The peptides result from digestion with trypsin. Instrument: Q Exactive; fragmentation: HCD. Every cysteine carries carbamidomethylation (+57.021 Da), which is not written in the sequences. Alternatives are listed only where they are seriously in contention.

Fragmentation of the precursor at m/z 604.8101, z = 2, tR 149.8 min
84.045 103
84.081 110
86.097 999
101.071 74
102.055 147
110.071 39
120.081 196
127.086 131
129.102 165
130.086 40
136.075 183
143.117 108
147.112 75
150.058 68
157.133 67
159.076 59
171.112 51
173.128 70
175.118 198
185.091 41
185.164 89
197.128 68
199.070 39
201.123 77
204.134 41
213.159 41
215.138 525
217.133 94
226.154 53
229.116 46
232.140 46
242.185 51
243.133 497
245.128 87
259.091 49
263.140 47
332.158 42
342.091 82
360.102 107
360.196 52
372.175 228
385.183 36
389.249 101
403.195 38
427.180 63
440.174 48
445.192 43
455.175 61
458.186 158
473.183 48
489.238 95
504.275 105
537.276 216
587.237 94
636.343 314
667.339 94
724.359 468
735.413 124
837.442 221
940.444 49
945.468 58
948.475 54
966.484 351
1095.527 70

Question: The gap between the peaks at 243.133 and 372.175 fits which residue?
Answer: The observed gap, 129.042, agrees with the residue mass of glutamate (E), 129.043.

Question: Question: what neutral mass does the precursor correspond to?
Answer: It comes to 1207.606 Da, via (m/z − 1.00728) × 2.

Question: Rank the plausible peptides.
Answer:
- LEELGYDLTR (0.99)

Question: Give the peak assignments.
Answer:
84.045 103 imm. E-18
84.081 110 n/a
86.097 999 imm. L/I
101.071 74 n/a
102.055 147 imm. E
110.071 39 n/a
120.081 196 n/a
127.086 131 n/a
129.102 165 n/a
130.086 40 n/a
136.075 183 imm. Y
143.117 108 int(LG-28)
147.112 75 n/a
150.058 68 n/a
157.133 67 n/a
159.076 59 n/a
171.112 51 int(LG)
173.128 70 n/a
175.118 198 y1
185.091 41 n/a
185.164 89 n/a
197.128 68 n/a
199.070 39 n/a
201.123 77 int(DL-28)
204.134 41 n/a
213.159 41 n/a
215.138 525 a2
217.133 94 n/a
226.154 53 n/a
229.116 46 int(DL)
232.140 46 n/a
242.185 51 n/a
243.133 497 b2
245.128 87 n/a
259.091 49 int(EE)
263.140 47 n/a
332.158 42 n/a
342.091 82 n/a
360.102 107 n/a
360.196 52 n/a
372.175 228 b3
385.183 36 n/a
389.249 101 y3
403.195 38 n/a
427.180 63 n/a
440.174 48 n/a
445.192 43 n/a
455.175 61 n/a
458.186 158 n/a
473.183 48 n/a
489.238 95 n/a
504.275 105 y4
537.276 216 n/a
587.237 94 n/a
636.343 314 n/a
667.339 94 y5
724.359 468 y6
735.413 124 n/a
837.442 221 y7
940.444 49 n/a
945.468 58 n/a
948.475 54 y8-18
966.484 351 y8
1095.527 70 y9

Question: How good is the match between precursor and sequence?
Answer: The error is -2.3 ppm, given a calculated m/z of 604.8115.

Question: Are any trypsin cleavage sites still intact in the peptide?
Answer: No site was missed.

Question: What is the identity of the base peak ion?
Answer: m/z 86.097 represents imm. L/I, namely the immonium ion of leucine or isoleucine.